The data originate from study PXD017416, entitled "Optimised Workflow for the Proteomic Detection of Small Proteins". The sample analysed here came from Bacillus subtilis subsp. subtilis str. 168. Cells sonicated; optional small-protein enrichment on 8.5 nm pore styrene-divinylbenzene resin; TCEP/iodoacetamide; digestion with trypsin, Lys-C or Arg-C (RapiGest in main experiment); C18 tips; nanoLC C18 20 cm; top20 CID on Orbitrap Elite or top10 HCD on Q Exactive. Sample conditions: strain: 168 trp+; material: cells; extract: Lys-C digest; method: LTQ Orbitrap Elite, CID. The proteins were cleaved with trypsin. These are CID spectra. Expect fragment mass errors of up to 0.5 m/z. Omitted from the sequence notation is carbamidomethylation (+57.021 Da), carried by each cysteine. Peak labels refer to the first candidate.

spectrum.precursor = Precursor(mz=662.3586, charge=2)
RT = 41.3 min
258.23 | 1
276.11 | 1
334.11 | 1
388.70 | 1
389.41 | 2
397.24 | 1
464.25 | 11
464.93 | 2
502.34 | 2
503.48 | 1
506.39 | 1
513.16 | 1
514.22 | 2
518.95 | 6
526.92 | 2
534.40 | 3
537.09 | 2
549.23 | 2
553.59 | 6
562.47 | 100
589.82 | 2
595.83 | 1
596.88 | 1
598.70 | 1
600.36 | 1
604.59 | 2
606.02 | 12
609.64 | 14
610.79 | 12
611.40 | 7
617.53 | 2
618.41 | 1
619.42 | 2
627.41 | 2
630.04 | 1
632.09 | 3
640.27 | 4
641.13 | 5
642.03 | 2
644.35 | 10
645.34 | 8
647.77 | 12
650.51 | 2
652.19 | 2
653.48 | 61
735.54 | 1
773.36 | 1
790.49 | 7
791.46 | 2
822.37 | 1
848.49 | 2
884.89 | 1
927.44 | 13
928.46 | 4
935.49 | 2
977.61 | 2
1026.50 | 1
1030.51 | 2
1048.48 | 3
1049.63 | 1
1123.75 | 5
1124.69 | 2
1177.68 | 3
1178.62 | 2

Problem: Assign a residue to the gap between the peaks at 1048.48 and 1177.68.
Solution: Observed 129.20, residue mass 129.04, matched to glutamate (E).

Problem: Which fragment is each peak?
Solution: y6 at 790.49, y7 +H at 927.44, y7²⁺ at 464.25, y9 +PV at 1123.75, y9²⁺ at 562.47, y10²⁺ +S at 606.02, b5 at 534.40, b8 +QCL at 935.49, b9 +L at 1048.48, b10 +E at 1177.68, y9-H2O²⁺ at 553.59, b6-H2O or y5-H2O at 644.35, p-H2O²⁺ at 653.48, y6 M+1 at 791.46, y7 M+1 at 928.46, b9 M+1 at 1049.63, y9 M+1 at 1124.69, b10 M+1 at 1178.62

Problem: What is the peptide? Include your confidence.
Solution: LSPVHQCLLEK
Probability correct: 99%

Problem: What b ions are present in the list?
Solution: b5, b8, b9 and b10.

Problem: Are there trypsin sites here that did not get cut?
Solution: No.